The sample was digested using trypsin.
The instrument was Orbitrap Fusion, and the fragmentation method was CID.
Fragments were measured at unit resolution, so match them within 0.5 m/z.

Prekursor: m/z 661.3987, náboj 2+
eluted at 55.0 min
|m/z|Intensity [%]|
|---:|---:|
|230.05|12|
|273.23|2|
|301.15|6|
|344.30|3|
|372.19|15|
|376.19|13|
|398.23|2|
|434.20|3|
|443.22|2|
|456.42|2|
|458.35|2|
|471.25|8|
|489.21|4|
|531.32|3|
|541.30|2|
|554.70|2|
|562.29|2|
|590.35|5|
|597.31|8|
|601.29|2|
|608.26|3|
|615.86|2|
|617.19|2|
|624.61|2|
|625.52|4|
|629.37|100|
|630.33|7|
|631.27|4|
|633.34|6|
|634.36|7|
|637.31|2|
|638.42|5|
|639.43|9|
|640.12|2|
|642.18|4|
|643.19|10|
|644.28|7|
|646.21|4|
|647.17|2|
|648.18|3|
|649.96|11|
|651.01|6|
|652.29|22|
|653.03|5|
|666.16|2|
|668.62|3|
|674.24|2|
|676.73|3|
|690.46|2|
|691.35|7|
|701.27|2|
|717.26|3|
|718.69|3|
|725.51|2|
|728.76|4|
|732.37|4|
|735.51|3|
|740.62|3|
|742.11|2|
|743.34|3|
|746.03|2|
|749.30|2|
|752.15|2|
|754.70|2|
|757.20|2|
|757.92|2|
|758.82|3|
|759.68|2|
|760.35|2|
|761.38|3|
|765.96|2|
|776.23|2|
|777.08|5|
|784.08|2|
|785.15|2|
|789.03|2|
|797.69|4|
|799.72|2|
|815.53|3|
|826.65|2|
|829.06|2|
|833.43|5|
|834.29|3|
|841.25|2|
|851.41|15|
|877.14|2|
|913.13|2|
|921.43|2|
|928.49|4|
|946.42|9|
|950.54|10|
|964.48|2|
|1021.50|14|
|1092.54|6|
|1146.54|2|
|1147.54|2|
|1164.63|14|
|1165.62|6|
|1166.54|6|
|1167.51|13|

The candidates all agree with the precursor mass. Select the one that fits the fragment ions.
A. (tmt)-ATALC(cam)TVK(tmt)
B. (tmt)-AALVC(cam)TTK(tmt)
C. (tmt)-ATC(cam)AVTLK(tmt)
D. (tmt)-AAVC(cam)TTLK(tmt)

D fits best.

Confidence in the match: almost certain, 99%
Matched peaks: {"a1+": 273.23, "b1+": 301.15, "b2+": 372.19, "y1+": 376.19, "b3+": 471.25, "y2+": 489.21, "y3+": 590.35, "p-H2O++": 652.29, "y4+": 691.35, "b5+": 732.37, "y5+": 851.41, "b7-H2O+": 928.49, "b7+": 946.42, "y6+": 950.54, "y7+": 1021.50}